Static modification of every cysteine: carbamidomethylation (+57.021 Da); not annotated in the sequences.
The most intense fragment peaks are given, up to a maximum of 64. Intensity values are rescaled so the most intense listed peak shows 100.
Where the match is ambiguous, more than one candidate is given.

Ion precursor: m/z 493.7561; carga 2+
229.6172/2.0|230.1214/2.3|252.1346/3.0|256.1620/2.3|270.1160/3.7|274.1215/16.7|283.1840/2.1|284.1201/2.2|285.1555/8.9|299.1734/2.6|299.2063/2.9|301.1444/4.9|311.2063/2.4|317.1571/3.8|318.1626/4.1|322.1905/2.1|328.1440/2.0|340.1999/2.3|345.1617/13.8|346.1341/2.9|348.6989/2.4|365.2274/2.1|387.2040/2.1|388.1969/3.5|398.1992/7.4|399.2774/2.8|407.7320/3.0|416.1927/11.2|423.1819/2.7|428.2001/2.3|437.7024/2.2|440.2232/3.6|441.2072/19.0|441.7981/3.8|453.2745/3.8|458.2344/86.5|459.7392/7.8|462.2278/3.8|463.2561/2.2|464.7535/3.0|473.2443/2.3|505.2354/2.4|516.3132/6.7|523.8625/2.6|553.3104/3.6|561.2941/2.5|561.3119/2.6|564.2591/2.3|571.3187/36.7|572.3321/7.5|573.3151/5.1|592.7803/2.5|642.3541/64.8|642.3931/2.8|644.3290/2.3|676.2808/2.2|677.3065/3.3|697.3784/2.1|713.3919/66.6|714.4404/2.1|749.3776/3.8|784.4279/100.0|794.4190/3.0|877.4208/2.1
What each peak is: y4 at 458.2344, y5 +L at 571.3187, y6 +A at 642.3541, y7 +A at 713.3919, y8 +A at 784.4279, b3 +AMA at 274.1215, b4 +A at 345.1617, b5 +A at 416.1927, y4-H2O at 440.2232, y4-NH3 at 441.2072, y5-H2O at 553.3104, a5 at 388.1969
Suggested sequence: AMAAALPADR
Match confidence: 99%
Calculated monoisotopic mass: 985.5015 Da; Explained intensity: 72%; Bonds covered: 5 of 9; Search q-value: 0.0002; Source protein: SDR pteridine reductase (CCNA_00422, A0A0H3C5D6); Species: Caulobacter vibrioides

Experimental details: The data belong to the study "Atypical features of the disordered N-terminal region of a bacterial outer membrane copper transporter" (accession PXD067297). Species of origin: Caulobacter vibrioides NA1000. Digestion was done with trypsin. Acquired on timsTOF Pro.